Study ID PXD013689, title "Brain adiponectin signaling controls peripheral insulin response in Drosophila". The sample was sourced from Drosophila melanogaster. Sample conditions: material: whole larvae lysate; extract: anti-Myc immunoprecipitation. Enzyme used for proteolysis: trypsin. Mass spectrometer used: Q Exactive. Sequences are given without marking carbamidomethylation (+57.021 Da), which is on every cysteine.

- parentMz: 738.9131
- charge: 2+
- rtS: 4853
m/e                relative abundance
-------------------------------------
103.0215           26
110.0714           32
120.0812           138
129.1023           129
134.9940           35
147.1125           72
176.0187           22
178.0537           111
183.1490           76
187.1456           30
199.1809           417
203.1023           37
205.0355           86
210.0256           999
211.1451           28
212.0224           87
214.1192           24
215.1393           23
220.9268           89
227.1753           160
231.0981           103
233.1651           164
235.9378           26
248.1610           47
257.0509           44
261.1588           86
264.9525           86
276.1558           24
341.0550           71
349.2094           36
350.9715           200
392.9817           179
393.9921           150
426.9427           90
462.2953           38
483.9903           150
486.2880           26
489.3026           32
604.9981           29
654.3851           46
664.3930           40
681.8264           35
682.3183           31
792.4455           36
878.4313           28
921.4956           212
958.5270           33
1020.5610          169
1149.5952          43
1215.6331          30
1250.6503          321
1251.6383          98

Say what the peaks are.
199.18 -> a2, 1250.65 -> y11, 921.50 -> y8, 1020.56 -> y9, 227.18 -> b2, 129.10 -> y1-H2O, 147.11 -> y1, 248.16 -> y2, 1149.60 -> y10, 664.39 -> y6, 462.30 -> y4, 792.45 -> y7, 349.21 -> y3

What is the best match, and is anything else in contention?
IITEVEQTTITTK
Posterior probability: 99%

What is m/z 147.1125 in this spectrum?
Peak at m/z 147.1125, assigned y1: the last residue (K), charge 1+.

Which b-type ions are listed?
b2.